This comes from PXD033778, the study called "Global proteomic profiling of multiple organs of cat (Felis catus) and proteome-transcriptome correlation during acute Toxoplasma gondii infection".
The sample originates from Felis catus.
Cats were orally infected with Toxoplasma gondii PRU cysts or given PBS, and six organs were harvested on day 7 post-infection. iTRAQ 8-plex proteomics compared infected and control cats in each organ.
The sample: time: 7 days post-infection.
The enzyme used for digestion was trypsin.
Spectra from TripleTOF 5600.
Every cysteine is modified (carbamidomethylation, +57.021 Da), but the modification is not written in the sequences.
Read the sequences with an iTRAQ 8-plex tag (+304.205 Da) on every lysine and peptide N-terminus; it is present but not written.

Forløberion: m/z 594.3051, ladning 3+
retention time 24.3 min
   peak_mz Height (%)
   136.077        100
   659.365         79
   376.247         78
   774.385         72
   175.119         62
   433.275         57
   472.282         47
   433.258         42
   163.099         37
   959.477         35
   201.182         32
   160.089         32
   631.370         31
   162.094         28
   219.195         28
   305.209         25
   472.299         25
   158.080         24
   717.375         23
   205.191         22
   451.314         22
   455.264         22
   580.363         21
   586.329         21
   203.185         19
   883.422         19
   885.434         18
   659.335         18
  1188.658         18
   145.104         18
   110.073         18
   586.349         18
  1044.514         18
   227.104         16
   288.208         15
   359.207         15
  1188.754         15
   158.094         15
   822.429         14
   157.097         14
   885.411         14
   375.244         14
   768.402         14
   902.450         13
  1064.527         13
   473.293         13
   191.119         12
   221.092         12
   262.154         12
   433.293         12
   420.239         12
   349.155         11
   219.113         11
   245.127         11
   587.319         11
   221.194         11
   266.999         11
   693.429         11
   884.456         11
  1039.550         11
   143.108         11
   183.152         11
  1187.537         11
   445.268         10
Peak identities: immonium Y at 136.077 | y1-NH3 at 158.094 | y1 at 175.119 | internal-YG at 221.092 | internal-PE at 227.104 | y2-NH3 at 245.127 | y2 at 262.154 | b1 at 376.247 | b2 at 433.275 | y4-NH3 at 455.264 | y4 at 472.282 | y5 at 586.329 | a4 at 631.370 | b4 at 659.365 | y6 at 717.375 | y7 at 774.385 | b5 at 822.429 | y8-H2O at 884.456 | y8-NH3 at 885.434 | y8 at 902.450 | y9 at 959.477 | b8 at 1064.527
Ranked matches:
#1 AGPEYGQGMNPISR (90%)
Formula: C69[13C]7H121N22[15N]O24S
Calculated monoisotopic mass: 1779.8881 Da
Mass error: +3.0 ppm
Explained intensity: 50%
Bonds covered: 11 of 13
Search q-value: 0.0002
Source protein: Double-stranded RNA-binding protein Staufen homolog 2 (STAU2, A0ABI7W6H7)
Residues: 369-382
Species: Felis catus
Order taken from the database: P3-E4, P11-I12